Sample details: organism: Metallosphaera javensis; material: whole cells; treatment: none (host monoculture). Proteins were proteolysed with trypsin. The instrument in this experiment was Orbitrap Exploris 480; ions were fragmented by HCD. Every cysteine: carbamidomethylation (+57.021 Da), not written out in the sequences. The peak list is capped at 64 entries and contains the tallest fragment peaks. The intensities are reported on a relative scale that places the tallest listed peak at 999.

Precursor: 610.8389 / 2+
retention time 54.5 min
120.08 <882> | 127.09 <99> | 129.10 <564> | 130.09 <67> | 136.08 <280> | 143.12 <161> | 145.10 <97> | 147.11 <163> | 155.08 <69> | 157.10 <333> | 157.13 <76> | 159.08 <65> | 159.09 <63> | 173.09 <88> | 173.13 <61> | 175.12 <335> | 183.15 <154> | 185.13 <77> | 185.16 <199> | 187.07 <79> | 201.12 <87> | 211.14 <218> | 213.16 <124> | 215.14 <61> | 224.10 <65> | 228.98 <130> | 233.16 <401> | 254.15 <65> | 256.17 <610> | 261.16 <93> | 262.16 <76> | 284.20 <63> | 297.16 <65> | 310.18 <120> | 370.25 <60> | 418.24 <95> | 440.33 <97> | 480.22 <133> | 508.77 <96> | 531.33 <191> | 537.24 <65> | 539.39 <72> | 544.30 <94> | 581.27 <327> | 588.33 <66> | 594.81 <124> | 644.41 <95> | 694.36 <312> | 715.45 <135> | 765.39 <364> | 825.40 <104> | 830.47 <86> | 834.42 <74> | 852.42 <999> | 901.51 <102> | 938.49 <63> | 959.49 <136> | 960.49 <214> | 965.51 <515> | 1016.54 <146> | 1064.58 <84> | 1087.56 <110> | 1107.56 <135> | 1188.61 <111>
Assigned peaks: 852.42 y8, 256.17 b3, 129.10 a2, 965.51 y9, 765.39 y7, 175.12 y1, 157.10 b2, 581.27 y5, 694.36 y6, 185.16 VL-28 internal, 480.22 y4, 213.16 VL internal, 201.12 LS internal, 1064.58 y10, 185.13 AL internal, 157.13 AL-28 internal, 834.42 y8-18, 159.08 SA internal, 215.14 LT internal, 173.13 LS-28 internal
Likeliest peptide: GVVLSALTSMSR
Assignment confidence: 99%
PTMs: none; Formula: C51H93N15O17S; Matched intensity: 48%; Cleavages seen: 8 of 11; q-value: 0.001; Order not shown by the fragments: G1-V2, S9-S11